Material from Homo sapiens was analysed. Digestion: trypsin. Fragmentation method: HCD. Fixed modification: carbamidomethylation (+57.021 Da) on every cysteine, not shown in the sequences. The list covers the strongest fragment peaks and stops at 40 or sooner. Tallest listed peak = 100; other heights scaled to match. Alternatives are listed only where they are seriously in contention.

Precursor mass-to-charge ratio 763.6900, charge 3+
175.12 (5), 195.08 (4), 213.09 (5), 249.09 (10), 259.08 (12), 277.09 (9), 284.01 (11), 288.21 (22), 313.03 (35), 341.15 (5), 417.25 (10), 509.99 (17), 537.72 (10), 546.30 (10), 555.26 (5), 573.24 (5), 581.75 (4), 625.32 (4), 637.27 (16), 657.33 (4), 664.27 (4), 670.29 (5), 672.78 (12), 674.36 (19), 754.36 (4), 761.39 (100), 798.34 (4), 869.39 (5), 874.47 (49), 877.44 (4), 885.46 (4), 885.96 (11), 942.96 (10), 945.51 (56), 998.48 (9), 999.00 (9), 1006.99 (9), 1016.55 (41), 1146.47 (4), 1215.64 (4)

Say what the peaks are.
175.12 [y1 +R]; 288.21 [y2 +L]; 417.25 [y3 +E]; 546.30 [y4 +E]; 674.36 [y5 +Q]; 761.39 [y6 +S]; 874.47 [y7 +I]; 945.51 [y8 +A]; 1016.55 [y9 +A]; 1215.64 [y11 +AQ]; 885.46 [y16^2]; 942.96 [y17^2 +D]; 1006.99 [y18^2 +Q]; 277.09 [b2 +M(+15.99)E]; 537.72 [b9^2]; 573.24 [b10^2 +A]; 637.27 [b11^2 +Q]; 672.78 [b12^2 +A]; 657.33 [y5-NH3]; 998.48 [y18-NH3^2]; 213.09 [b2-CH4SO]; 259.08 [b2-H2O]; 341.15 [b3-CH4SO]; 664.27 [b12-NH3^2]; 249.09 [a2]

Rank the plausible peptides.
M(+15.99)EQDERGPDAQAAISQEELR
Estimated confidence: almost certain, 99%

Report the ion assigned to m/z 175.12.
m/z 175.12 is due to y1, that is, the last residue (R), charge 1+.

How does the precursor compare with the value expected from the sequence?
Theoretical m/z 763.6852; mass error +6.2 ppm.

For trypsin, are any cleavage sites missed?
Yes: after R6 (1 in all).

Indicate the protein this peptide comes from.
Visual system homeobox 2 (VSX2, P58304), residues 283 to 302.